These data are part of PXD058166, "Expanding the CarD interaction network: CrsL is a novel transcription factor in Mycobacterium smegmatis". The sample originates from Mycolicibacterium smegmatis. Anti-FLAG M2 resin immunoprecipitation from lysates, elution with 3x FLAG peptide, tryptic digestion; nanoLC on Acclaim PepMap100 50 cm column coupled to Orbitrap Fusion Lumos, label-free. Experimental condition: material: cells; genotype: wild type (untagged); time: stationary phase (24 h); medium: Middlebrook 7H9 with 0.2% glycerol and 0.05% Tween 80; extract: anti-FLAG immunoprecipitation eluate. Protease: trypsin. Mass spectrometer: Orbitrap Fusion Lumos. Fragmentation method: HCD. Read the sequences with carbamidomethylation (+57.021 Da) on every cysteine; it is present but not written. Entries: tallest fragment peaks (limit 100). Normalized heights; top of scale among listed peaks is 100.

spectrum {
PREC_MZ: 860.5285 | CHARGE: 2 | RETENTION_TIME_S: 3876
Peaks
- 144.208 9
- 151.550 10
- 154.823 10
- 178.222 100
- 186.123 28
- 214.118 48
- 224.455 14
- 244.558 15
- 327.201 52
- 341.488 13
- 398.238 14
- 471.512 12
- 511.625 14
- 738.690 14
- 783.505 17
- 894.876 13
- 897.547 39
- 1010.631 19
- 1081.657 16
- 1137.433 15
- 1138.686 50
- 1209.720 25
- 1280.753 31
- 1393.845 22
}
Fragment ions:
| m/z | ion |
|---|---|
| 186.123 | a2 |
| 214.118 | b2 |
| 327.201 | b3 |
| 783.505 | y7 |
| 897.547 | y8 |
| 1010.631 | y9 |
| 1081.657 | y10 |
| 1138.686 | y11 |
| 1209.720 | y12 |
| 1280.753 | y13 |
| 1393.845 | y14 |
First choice: NVILAAGALNTPLLLAR
Match probability: 99%
Also possible: nothing close
Modified residues: none
Calculated monoisotopic mass: 1719.0407 Da
Error: +1.0 ppm
Backbone bonds with an ion: 9 of 16
Precursor neutral mass: 1719.042 Da